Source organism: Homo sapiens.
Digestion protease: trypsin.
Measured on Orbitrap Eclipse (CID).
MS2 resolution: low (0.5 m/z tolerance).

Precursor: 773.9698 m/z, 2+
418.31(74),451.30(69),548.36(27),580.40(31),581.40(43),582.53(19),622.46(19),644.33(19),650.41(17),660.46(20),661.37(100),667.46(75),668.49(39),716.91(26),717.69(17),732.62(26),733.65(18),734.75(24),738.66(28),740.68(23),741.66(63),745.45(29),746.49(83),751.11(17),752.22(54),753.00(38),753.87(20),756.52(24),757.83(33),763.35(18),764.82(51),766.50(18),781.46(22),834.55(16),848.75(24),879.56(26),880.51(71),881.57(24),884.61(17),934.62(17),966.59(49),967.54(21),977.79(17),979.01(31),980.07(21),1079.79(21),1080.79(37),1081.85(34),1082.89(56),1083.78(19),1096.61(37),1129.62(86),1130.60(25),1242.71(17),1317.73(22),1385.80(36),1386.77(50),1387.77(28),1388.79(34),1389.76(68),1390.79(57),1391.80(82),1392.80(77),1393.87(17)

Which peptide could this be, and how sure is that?
  [TMTpro]-LYSLVSEK[TMTpro] | 99%

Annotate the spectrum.
418.31 b1
451.30 y1
580.40 y2
581.40 b2
582.53 b2 iso1
650.41 b3-H2O or y3-NH3
667.46 y3
764.82 prec-H2O^2+
766.50 y4
781.46 b4
879.56 y5
880.51 b5
881.57 b5 iso1
966.59 y6
1096.61 b7
1129.62 y7
1130.60 y7 iso1

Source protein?
Intraflagellar transport protein 81 homolog (IFT81, Q8WYA0), residues 493 to 500.

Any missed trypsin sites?
The peptide contains none.